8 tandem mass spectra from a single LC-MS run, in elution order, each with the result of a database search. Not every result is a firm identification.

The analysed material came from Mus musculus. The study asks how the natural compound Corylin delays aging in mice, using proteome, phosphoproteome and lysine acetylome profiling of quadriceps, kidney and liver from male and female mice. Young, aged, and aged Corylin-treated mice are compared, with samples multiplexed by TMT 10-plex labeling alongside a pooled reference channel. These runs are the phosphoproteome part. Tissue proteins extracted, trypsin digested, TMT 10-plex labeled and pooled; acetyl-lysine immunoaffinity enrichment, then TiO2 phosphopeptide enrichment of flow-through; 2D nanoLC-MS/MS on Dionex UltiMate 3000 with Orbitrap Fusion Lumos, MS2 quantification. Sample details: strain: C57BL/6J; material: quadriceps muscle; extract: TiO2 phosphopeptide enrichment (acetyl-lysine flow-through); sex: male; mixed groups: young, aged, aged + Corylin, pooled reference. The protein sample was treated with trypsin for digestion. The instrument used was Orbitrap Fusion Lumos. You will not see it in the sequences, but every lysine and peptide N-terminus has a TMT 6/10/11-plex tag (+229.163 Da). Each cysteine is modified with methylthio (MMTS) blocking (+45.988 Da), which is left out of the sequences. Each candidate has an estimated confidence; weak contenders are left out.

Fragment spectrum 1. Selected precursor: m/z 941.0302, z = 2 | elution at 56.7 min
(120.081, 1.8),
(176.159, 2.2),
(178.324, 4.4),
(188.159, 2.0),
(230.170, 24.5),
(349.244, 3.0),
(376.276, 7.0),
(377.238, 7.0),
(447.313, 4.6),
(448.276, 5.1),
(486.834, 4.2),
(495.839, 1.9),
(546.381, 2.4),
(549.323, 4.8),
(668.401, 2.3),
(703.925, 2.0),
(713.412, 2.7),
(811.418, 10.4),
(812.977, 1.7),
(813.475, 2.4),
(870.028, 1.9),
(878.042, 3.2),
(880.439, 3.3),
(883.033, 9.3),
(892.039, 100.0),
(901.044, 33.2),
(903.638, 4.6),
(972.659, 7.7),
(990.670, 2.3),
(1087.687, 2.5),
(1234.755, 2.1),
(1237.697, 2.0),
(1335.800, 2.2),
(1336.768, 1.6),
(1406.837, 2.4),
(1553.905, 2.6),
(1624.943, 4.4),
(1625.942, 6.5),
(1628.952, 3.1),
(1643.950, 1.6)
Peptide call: FATFDS(ph)KVAK
ID confidence: 99%
Mods: phosphorylation on S6
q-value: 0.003
Neutral mass: 1880.046 Da
Annotated peaks:
(120.081, 1.8) [imm F],
(176.159, 2.2) [unknown],
(178.324, 4.4) [unknown],
(188.159, 2.0) [unknown],
(230.170, 24.5) [intact tag],
(349.244, 3.0) [a1],
(376.276, 7.0) [y1],
(377.238, 7.0) [b1],
(447.313, 4.6) [y2],
(448.276, 5.1) [b2],
(486.834, 4.2) [y5-H3PO4++],
(495.839, 1.9) [unknown],
(546.381, 2.4) [y3],
(549.323, 4.8) [b3],
(668.401, 2.3) [y8-H3PO4++],
(703.925, 2.0) [y9-H3PO4++],
(713.412, 2.7) [unknown],
(811.418, 10.4) [b5],
(812.977, 1.7) [unknown],
(813.475, 2.4) [unknown],
(870.028, 1.9) [unknown],
(878.042, 3.2) [unknown],
(880.439, 3.3) [b6-H3PO4],
(883.033, 9.3) [unknown],
(892.039, 100.0) [parent-H3PO4++],
(901.044, 33.2) [unknown],
(903.638, 4.6) [y4],
(972.659, 7.7) [y5-H3PO4],
(990.670, 2.3) [unknown],
(1087.687, 2.5) [y6-H3PO4],
(1234.755, 2.1) [y7-H3PO4],
(1237.697, 2.0) [b7-H3PO4],
(1335.800, 2.2) [y8-H3PO4],
(1336.768, 1.6) [b8-H3PO4],
(1406.837, 2.4) [y9-H3PO4],
(1553.905, 2.6) [unknown],
(1624.943, 4.4) [unknown],
(1625.942, 6.5) [unknown],
(1628.952, 3.1) [unknown],
(1643.950, 1.6) [unknown]

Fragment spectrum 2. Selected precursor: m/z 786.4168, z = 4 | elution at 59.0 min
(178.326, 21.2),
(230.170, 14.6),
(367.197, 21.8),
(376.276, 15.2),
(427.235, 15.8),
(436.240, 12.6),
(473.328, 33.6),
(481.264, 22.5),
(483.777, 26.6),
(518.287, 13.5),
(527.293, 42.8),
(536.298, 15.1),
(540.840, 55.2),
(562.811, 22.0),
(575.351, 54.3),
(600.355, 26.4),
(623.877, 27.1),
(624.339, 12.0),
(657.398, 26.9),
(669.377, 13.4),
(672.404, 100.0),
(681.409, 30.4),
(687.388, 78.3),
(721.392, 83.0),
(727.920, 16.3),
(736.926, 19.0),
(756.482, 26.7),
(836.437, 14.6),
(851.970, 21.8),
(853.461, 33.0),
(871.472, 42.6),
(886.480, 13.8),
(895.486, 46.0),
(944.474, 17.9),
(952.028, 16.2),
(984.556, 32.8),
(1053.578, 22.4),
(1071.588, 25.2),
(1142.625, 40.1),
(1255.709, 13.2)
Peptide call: LQESPSLSALSETQ(deam)PPS(ph)PARPSVPK
ID confidence: 90%
Mods: deamidation on Q14 and phosphorylation on S17
Neutral mass: 3141.638 Da
Annotated peaks:
(178.326, 21.2) [unknown],
(230.170, 14.6) [intact tag],
(367.197, 21.8) [unknown],
(376.276, 15.2) [y1],
(427.235, 15.8) [unknown],
(436.240, 12.6) [unknown],
(473.328, 33.6) [y2],
(481.264, 22.5) [y11+++],
(483.777, 26.6) [unknown],
(518.287, 13.5) [unknown],
(527.293, 42.8) [unknown],
(536.298, 15.1) [unknown],
(540.840, 55.2) [y8++],
(562.811, 22.0) [unknown],
(575.351, 54.3) [y9-H3PO4++],
(600.355, 26.4) [b3],
(623.877, 27.1) [y10-H3PO4++],
(624.339, 12.0) [y9++],
(657.398, 26.9) [unknown],
(669.377, 13.4) [b4-H2O],
(672.404, 100.0) [y11-H3PO4++],
(681.409, 30.4) [unknown],
(687.388, 78.3) [b4],
(721.392, 83.0) [y11++],
(727.920, 16.3) [unknown],
(736.926, 19.0) [y12-H3PO4++],
(756.482, 26.7) [y5],
(836.437, 14.6) [y13++],
(851.970, 21.8) [y14-H3PO4++],
(853.461, 33.0) [b6-H2O],
(871.472, 42.6) [b6],
(886.480, 13.8) [unknown],
(895.486, 46.0) [y15-H3PO4++],
(944.474, 17.9) [y15++],
(952.028, 16.2) [y16-H3PO4++],
(984.556, 32.8) [b7],
(1053.578, 22.4) [b8-H2O],
(1071.588, 25.2) [b8],
(1142.625, 40.1) [b9],
(1255.709, 13.2) [b10]

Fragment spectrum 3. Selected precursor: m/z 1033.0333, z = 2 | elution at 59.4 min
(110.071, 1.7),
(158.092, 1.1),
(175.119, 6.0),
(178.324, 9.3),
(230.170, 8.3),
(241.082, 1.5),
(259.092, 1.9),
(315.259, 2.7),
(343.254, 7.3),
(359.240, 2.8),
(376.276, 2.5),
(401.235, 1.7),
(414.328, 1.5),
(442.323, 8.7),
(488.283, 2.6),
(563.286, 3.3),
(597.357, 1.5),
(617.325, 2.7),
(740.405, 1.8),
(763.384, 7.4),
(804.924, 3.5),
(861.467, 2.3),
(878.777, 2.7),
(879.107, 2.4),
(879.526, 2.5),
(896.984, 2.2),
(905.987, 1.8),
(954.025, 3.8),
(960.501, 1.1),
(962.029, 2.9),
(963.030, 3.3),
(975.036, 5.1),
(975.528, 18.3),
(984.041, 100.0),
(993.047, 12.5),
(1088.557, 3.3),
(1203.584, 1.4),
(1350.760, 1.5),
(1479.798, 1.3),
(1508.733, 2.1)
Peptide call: LVPSRDQT(ph)LQ(deam)EELAR
ID confidence: 50%
Could also be: LVPSRDQ(deam)T(ph)LQEELAR (confidence 40%)
Neutral mass: 2064.052 Da
Annotated peaks (first sequence):
(110.071, 1.7) [unknown],
(158.092, 1.1) [y1-NH3],
(175.119, 6.0) [y1],
(178.324, 9.3) [unknown],
(230.170, 8.3) [intact tag],
(241.082, 1.5) [internal Q(deam)E-H2O],
(259.092, 1.9) [internal Q(deam)E],
(315.259, 2.7) [a1],
(343.254, 7.3) [b1],
(359.240, 2.8) [y3],
(376.276, 2.5) [unknown],
(401.235, 1.7) [unknown],
(414.328, 1.5) [a2],
(442.323, 8.7) [b2],
(488.283, 2.6) [y4],
(563.286, 3.3) [unknown],
(597.357, 1.5) [unknown],
(617.325, 2.7) [y5],
(740.405, 1.8) [b11-H3PO4++],
(763.384, 7.4) [y13-H3PO4++],
(804.924, 3.5) [b12-H3PO4++],
(861.467, 2.3) [b13-H3PO4++],
(878.777, 2.7) [unknown],
(879.107, 2.4) [unknown],
(879.526, 2.5) [b6-H2O],
(896.984, 2.2) [b14-H3PO4++],
(905.987, 1.8) [unknown],
(954.025, 3.8) [unknown],
(960.501, 1.1) [unknown],
(962.029, 2.9) [unknown],
(963.030, 3.3) [unknown],
(975.036, 5.1) [unknown],
(975.528, 18.3) [unknown],
(984.041, 100.0) [parent-H3PO4++],
(993.047, 12.5) [unknown],
(1088.557, 3.3) [unknown],
(1203.584, 1.4) [unknown],
(1350.760, 1.5) [b10-H3PO4],
(1479.798, 1.3) [b11-H3PO4],
(1508.733, 2.1) [unknown]

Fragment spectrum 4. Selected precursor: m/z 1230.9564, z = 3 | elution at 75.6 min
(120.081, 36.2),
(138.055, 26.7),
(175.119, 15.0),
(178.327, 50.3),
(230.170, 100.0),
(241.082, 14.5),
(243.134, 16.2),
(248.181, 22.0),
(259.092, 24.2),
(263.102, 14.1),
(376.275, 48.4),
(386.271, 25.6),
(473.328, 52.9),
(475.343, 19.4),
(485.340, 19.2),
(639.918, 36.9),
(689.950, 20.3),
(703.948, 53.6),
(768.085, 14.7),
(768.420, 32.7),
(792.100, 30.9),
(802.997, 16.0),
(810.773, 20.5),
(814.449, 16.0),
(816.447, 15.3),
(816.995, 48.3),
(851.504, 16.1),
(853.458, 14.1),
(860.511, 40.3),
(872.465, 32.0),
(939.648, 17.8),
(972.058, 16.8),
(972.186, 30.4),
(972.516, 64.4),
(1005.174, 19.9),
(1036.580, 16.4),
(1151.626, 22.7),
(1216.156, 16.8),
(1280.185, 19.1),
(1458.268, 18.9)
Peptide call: RVPKPIEQPESPGS(ph)ETEAGQGLADFLEEAA
ID confidence: 50%
Could also be: RVPKPIEQPES(ph)PGSETEAGQGLADFLEEAA (confidence 40%)
The peaks do not settle the modification site.
Neutral mass: 3689.847 Da
Annotated peaks (first sequence):
(120.081, 36.2) [imm F],
(138.055, 26.7) [unknown],
(175.119, 15.0) [unknown],
(178.327, 50.3) [unknown],
(230.170, 100.0) [intact tag],
(241.082, 14.5) [unknown],
(243.134, 16.2) [unknown],
(248.181, 22.0) [unknown],
(259.092, 24.2) [unknown],
(263.102, 14.1) [unknown],
(376.275, 48.4) [unknown],
(386.271, 25.6) [b1],
(473.328, 52.9) [unknown],
(475.343, 19.4) [unknown],
(485.340, 19.2) [b2],
(639.918, 36.9) [b7++],
(689.950, 20.3) [unknown],
(703.948, 53.6) [b8++],
(768.085, 14.7) [unknown],
(768.420, 32.7) [unknown],
(792.100, 30.9) [unknown],
(802.997, 16.0) [unknown],
(810.773, 20.5) [unknown],
(814.449, 16.0) [unknown],
(816.447, 15.3) [unknown],
(816.995, 48.3) [b10++],
(851.504, 16.1) [b11-H2O++],
(853.458, 14.1) [unknown],
(860.511, 40.3) [b11++],
(872.465, 32.0) [unknown],
(939.648, 17.8) [b4],
(972.058, 16.8) [b14-H3PO4++],
(972.186, 30.4) [unknown],
(972.516, 64.4) [unknown],
(1005.174, 19.9) [unknown],
(1036.580, 16.4) [b15-H3PO4++],
(1151.626, 22.7) [b17-H3PO4++],
(1216.156, 16.8) [unknown],
(1280.185, 19.1) [unknown],
(1458.268, 18.9) [unknown]

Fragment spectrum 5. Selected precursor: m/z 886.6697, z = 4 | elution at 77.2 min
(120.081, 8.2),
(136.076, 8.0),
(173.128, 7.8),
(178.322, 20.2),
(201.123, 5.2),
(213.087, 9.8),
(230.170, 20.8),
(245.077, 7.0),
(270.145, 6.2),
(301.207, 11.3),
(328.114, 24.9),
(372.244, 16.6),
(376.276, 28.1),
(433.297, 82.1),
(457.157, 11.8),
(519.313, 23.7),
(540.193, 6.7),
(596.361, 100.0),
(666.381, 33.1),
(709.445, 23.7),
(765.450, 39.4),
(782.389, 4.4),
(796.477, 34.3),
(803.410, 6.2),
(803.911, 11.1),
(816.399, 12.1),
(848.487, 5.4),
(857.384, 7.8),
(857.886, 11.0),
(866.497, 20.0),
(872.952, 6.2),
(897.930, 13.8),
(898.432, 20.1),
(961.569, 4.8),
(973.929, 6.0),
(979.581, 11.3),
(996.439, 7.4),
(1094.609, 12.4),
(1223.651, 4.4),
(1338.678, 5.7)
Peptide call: AAFFVTLDEDSHCYNPDDETSLSLYGK as its M+2 isotope
ID confidence: 80%
Could also be: AAFFVTLDEDSHCYN(deam)PDDETSLSLYGK as its M+1 isotope (confidence 15%)
The 1 Da shift has two readings: isotope or deamidation.
Neutral mass: 3542.650 Da (M+2 peak)
Annotated peaks (first sequence):
(120.081, 8.2) [imm F],
(136.076, 8.0) [imm Y],
(173.128, 7.8) [internal VT-CO],
(178.322, 20.2) [unknown],
(201.123, 5.2) [internal VT],
(213.087, 9.8) [internal PD],
(230.170, 20.8) [intact tag],
(245.077, 7.0) [internal DE],
(270.145, 6.2) [unknown],
(301.207, 11.3) [b1],
(328.114, 24.9) [internal PDD],
(372.244, 16.6) [b2],
(376.276, 28.1) [y1],
(433.297, 82.1) [y2],
(457.157, 11.8) [internal PDDE],
(519.313, 23.7) [b3],
(540.193, 6.7) [unknown],
(596.361, 100.0) [y3],
(666.381, 33.1) [b4],
(709.445, 23.7) [y4],
(765.450, 39.4) [b5],
(782.389, 4.4) [unknown],
(796.477, 34.3) [y5],
(803.410, 6.2) [unknown],
(803.911, 11.1) [unknown],
(816.399, 12.1) [unknown],
(848.487, 5.4) [b6-H2O],
(857.384, 7.8) [unknown],
(857.886, 11.0) [unknown],
(866.497, 20.0) [b6],
(872.952, 6.2) [unknown],
(897.930, 13.8) [unknown],
(898.432, 20.1) [unknown],
(961.569, 4.8) [b7-H2O],
(973.929, 6.0) [unknown],
(979.581, 11.3) [b7],
(996.439, 7.4) [unknown],
(1094.609, 12.4) [b8],
(1223.651, 4.4) [b9],
(1338.678, 5.7) [b10]

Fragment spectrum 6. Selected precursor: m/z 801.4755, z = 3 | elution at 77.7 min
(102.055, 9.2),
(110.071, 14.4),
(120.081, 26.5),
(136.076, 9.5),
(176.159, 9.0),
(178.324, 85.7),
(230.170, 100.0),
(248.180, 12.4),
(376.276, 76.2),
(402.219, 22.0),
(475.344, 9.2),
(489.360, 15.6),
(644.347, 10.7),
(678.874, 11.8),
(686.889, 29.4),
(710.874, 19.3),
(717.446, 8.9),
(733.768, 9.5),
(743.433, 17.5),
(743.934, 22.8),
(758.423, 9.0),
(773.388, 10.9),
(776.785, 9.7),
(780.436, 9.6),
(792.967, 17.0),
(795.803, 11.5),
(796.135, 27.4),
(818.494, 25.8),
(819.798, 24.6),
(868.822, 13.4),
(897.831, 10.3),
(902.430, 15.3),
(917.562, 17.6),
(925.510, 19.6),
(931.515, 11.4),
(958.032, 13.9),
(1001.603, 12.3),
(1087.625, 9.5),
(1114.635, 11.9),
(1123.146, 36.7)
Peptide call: GDLEEELKIVTNNLK
ID confidence: 99%
Mods: only the fixed ones
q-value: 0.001
Neutral mass: 2401.405 Da
Annotated peaks:
(102.055, 9.2) [imm E],
(110.071, 14.4) [unknown],
(120.081, 26.5) [unknown],
(136.076, 9.5) [unknown],
(176.159, 9.0) [unknown],
(178.324, 85.7) [unknown],
(230.170, 100.0) [intact tag],
(248.180, 12.4) [unknown],
(376.276, 76.2) [y1],
(402.219, 22.0) [b2],
(475.344, 9.2) [unknown],
(489.360, 15.6) [y2],
(644.347, 10.7) [b4],
(678.874, 11.8) [unknown],
(686.889, 29.4) [b8++],
(710.874, 19.3) [unknown],
(717.446, 8.9) [y4],
(733.768, 9.5) [unknown],
(743.433, 17.5) [b9++],
(743.934, 22.8) [b9++ iso1],
(758.423, 9.0) [unknown],
(773.388, 10.9) [b5],
(776.785, 9.7) [unknown],
(780.436, 9.6) [unknown],
(792.967, 17.0) [b10++],
(795.803, 11.5) [parent-NH3+++],
(796.135, 27.4) [parent-NH3+++ iso1],
(818.494, 25.8) [y5],
(819.798, 24.6) [unknown],
(868.822, 13.4) [unknown],
(897.831, 10.3) [unknown],
(902.430, 15.3) [b6],
(917.562, 17.6) [y6],
(925.510, 19.6) [unknown],
(931.515, 11.4) [unknown],
(958.032, 13.9) [unknown],
(1001.603, 12.3) [unknown],
(1087.625, 9.5) [unknown],
(1114.635, 11.9) [unknown],
(1123.146, 36.7) [unknown]

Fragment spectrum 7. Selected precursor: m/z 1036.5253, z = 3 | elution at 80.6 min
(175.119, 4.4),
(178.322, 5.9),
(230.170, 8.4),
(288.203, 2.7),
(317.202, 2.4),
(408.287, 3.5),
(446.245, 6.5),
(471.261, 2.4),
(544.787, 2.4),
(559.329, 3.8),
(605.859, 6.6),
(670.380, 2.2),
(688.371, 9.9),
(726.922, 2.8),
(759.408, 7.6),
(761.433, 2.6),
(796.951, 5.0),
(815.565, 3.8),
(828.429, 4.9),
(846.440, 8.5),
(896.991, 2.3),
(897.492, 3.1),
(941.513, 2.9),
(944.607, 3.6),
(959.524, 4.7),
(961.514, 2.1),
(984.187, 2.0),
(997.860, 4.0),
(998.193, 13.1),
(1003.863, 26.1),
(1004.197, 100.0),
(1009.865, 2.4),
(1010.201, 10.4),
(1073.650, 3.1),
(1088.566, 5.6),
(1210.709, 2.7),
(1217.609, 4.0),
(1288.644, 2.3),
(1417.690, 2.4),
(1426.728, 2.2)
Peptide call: SELQ(deam)ASLEEAEAS(ph)LEHEEGKILR
ID confidence: 90%
Mods: deamidation on Q4 and phosphorylation on S13
Neutral mass: 3106.554 Da
Annotated peaks:
(175.119, 4.4) [y1],
(178.322, 5.9) [unknown],
(230.170, 8.4) [intact tag],
(288.203, 2.7) [y2],
(317.202, 2.4) [b1],
(408.287, 3.5) [y5++],
(446.245, 6.5) [b2],
(471.261, 2.4) [unknown],
(544.787, 2.4) [unknown],
(559.329, 3.8) [b3],
(605.859, 6.6) [y8++],
(670.380, 2.2) [y9++],
(688.371, 9.9) [b4],
(726.922, 2.8) [y10++],
(759.408, 7.6) [b5],
(761.433, 2.6) [y11-H3PO4++],
(796.951, 5.0) [y12-H3PO4++],
(815.565, 3.8) [y5],
(828.429, 4.9) [b6-H2O],
(846.440, 8.5) [b6],
(896.991, 2.3) [y14-H3PO4++],
(897.492, 3.1) [y14-H3PO4++ iso1],
(941.513, 2.9) [b7-H2O],
(944.607, 3.6) [y6],
(959.524, 4.7) [b7],
(961.514, 2.1) [y15-H3PO4++],
(984.187, 2.0) [unknown],
(997.860, 4.0) [unknown],
(998.193, 13.1) [unknown],
(1003.863, 26.1) [parent-H3PO4+++],
(1004.197, 100.0) [unknown],
(1009.865, 2.4) [unknown],
(1010.201, 10.4) [unknown],
(1073.650, 3.1) [y7],
(1088.566, 5.6) [b8],
(1210.709, 2.7) [y8],
(1217.609, 4.0) [b9],
(1288.644, 2.3) [b10],
(1417.690, 2.4) [b11],
(1426.728, 2.2) [unknown]

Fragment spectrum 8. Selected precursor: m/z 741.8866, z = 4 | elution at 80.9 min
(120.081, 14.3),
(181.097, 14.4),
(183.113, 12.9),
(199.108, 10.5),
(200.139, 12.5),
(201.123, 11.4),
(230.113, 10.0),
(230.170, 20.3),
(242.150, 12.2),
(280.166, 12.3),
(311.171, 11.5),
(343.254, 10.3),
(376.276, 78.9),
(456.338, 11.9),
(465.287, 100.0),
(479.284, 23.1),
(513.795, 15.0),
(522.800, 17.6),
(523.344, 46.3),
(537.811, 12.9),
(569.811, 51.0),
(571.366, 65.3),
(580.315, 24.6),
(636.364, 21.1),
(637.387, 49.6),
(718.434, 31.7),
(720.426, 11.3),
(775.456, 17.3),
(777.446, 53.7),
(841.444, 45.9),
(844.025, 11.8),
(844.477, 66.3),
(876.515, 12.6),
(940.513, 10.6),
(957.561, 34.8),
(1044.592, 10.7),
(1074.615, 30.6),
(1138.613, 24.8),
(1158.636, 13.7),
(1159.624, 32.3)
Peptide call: LLDFGS(ph)LSNLQVTQPTVGM(ox)NFK as its M+1 isotope
ID confidence: 95%
Mods: phosphorylation on S6 and oxidation on M19
Neutral mass: 2963.517 Da (M+1 peak)
Annotated peaks:
(120.081, 14.3) [imm F],
(181.097, 14.4) [internal PT-H2O],
(183.113, 12.9) [internal LS-H2O],
(199.108, 10.5) [internal PT],
(200.139, 12.5) [unknown],
(201.123, 11.4) [internal LS],
(230.113, 10.0) [internal TQ],
(230.170, 20.3) [intact tag],
(242.150, 12.2) [internal LQ],
(280.166, 12.3) [unknown],
(311.171, 11.5) [unknown],
(343.254, 10.3) [b1],
(376.276, 78.9) [y1],
(456.338, 11.9) [b2],
(465.287, 100.0) [unknown],
(479.284, 23.1) [unknown],
(513.795, 15.0) [unknown],
(522.800, 17.6) [unknown],
(523.344, 46.3) [y2],
(537.811, 12.9) [y8-CH4SO++],
(569.811, 51.0) [y8++],
(571.366, 65.3) [b3],
(580.315, 24.6) [unknown],
(636.364, 21.1) [unknown],
(637.387, 49.6) [y3],
(718.434, 31.7) [b4],
(720.426, 11.3) [y4-CH4SO],
(775.456, 17.3) [b5],
(777.446, 53.7) [y5-CH4SO],
(841.444, 45.9) [y5],
(844.025, 11.8) [unknown],
(844.477, 66.3) [b6-H3PO4],
(876.515, 12.6) [y6-CH4SO],
(940.513, 10.6) [y6],
(957.561, 34.8) [b7-H3PO4],
(1044.592, 10.7) [b8-H3PO4],
(1074.615, 30.6) [y8-CH4SO],
(1138.613, 24.8) [y8],
(1158.636, 13.7) [b9-H3PO4],
(1159.624, 32.3) [unknown]